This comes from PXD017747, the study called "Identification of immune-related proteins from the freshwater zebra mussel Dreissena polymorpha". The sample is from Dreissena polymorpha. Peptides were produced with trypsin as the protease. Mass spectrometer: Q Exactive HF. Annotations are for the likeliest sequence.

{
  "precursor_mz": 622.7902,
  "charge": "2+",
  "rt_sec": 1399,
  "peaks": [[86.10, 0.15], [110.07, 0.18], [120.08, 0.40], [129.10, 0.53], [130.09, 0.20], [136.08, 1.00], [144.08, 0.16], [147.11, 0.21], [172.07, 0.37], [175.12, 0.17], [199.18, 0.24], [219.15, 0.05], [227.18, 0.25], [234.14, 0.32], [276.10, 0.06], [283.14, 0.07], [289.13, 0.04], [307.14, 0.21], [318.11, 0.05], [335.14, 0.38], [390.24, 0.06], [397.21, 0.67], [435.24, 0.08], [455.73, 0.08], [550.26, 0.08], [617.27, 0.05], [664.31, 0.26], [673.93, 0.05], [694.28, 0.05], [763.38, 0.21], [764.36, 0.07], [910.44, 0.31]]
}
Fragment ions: 147.11 is y_1, 307.14 is y_2, 435.24 is y_3, 550.26 is y_4, 664.31 is y_5, 763.38 is y_6, 910.44 is y_7, 455.73 is y_7++, 172.07 is b_2, 335.14 is b_3, 129.10 is y_1-H2O, 130.09 is y_1-NH3, 289.13 is y_2-H2O, 318.11 is b_3-NH3, 144.08 is a_2, 120.08 is imm. F, 136.08 is imm. Y
Sequence: NGYFVNDKC[+57.0215]K
Reliability: almost certain, 99%
Precursor mass error: +0.2 ppm
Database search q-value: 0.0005